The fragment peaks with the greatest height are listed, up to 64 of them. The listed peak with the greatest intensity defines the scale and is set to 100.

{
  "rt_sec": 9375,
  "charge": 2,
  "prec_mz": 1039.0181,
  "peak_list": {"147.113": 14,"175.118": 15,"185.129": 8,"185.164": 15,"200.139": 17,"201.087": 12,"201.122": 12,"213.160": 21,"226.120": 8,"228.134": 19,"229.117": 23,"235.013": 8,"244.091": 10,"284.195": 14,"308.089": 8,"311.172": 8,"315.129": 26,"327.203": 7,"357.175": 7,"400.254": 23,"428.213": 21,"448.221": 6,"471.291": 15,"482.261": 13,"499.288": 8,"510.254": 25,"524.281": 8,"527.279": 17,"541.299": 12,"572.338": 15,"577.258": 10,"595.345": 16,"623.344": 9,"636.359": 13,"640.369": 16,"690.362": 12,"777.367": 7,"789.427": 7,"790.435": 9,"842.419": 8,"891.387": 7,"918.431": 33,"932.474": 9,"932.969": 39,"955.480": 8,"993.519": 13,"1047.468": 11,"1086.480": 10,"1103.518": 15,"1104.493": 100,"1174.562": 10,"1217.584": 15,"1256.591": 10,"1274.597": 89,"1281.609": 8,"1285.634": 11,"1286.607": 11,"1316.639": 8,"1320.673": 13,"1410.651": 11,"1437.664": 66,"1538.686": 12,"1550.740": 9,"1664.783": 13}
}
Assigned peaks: {"147.113": "y1 +K", "400.254": "y4 +GPV", "471.291": "y5 +A", "572.338": "y6 +T", "918.431": "y9 +GC(cam)E", "1047.468": "y10 +E", "1104.493": "y11 +G", "1217.584": "y12 +I", "1274.597": "y13 +G", "1437.664": "y14 +Y", "1550.740": "y15 +I", "1664.783": "y16 +N", "213.160": "b2 +VL", "284.195": "b3 +A", "527.279": "b5 +EN", "640.369": "b6 +I", "1086.480": "y11-H2O", "1256.591": "y13-H2O", "510.254": "b5-NH3", "623.344": "b6-NH3", "185.164": "a2", "499.288": "a5", "185.129": "int LA", "200.139": "int NI-CO", "201.087": "int AE", "226.120": "int AGP", "228.134": "int NI", "244.091": "int EN", "315.129": "int AEN", "357.175": "int ENI", "428.213": "int LAEN"}
Top hit: VLAENIYGIGEGC(cam)ETAGPVK
Confidence in the match: high
Modifications: carbamidomethylation on C13 | Bond coverage: 14 of 19 | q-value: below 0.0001 | Organism: Danio rerio | Residues whose order the peaks leave open: V1-L2, G12-E14, G17-V19

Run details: Sample from Danio rerio. Sample details: material: whole brain homogenate. Cleaved with trypsin. Measurements were performed with Q Exactive as the instrument.